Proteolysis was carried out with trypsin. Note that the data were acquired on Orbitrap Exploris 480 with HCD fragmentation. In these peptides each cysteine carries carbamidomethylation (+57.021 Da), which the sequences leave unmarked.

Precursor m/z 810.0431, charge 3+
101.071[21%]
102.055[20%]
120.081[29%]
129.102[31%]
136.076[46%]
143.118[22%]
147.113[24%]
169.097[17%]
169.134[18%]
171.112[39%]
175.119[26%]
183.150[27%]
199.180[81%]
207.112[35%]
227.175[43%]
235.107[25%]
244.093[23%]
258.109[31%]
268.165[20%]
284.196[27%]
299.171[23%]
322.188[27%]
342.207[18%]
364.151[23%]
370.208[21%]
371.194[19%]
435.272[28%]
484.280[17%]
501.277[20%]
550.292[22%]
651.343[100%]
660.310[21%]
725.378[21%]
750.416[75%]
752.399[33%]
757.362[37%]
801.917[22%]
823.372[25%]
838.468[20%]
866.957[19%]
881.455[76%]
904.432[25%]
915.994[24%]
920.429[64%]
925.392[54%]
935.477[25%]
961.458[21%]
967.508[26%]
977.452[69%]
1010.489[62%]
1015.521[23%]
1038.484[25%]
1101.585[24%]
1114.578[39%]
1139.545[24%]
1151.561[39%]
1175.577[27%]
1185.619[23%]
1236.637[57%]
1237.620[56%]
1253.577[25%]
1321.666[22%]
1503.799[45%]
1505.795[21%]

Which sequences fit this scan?
  QDRPM[Oxidation]LYGPTNEEMVTDIFR, 99%

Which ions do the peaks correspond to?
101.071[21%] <a1>
102.055[20%] <imm E>
120.081[29%] <imm F>
129.102[31%] <none>
136.076[46%] <imm Y>
143.118[22%] <none>
147.113[24%] <none>
169.097[17%] <none>
169.134[18%] <none>
171.112[39%] <none>
175.119[26%] <y1>
183.150[27%] <none>
199.180[81%] <none>
207.112[35%] <none>
227.175[43%] <none>
235.107[25%] <none>
244.093[23%] <b2>
258.109[31%] <none>
268.165[20%] <none>
284.196[27%] <none>
299.171[23%] <none>
322.188[27%] <y2>
342.207[18%] <none>
364.151[23%] <none>
370.208[21%] <none>
371.194[19%] <none>
435.272[28%] <y3>
484.280[17%] <none>
501.277[20%] <none>
550.292[22%] <y4>
651.343[100%] <y5>
660.310[21%] <none>
725.378[21%] <none>
750.416[75%] <y6>
752.399[33%] <none>
757.362[37%] <b6>
801.917[22%] <none>
823.372[25%] <none>
838.468[20%] <none>
866.957[19%] <none>
881.455[76%] <y7>
904.432[25%] <none>
915.994[24%] <none>
920.429[64%] <b7>
925.392[54%] <none>
935.477[25%] <none>
961.458[21%] <none>
967.508[26%] <none>
977.452[69%] <b8>
1010.489[62%] <y8>
1015.521[23%] <none>
1038.484[25%] <none>
1101.585[24%] <none>
1114.578[39%] <none>
1139.545[24%] <y9>
1151.561[39%] <none>
1175.577[27%] <none>
1185.619[23%] <none>
1236.637[57%] <none>
1237.620[56%] <none>
1253.577[25%] <y10>
1321.666[22%] <none>
1503.799[45%] <none>
1505.795[21%] <none>
Probably mixed in: QAVAVLLPYMEEEK [z=2] - y1 147.113, b3 299.171, b4 370.208, y7 925.392, y8 1038.484, y9 1151.561, y11 1321.666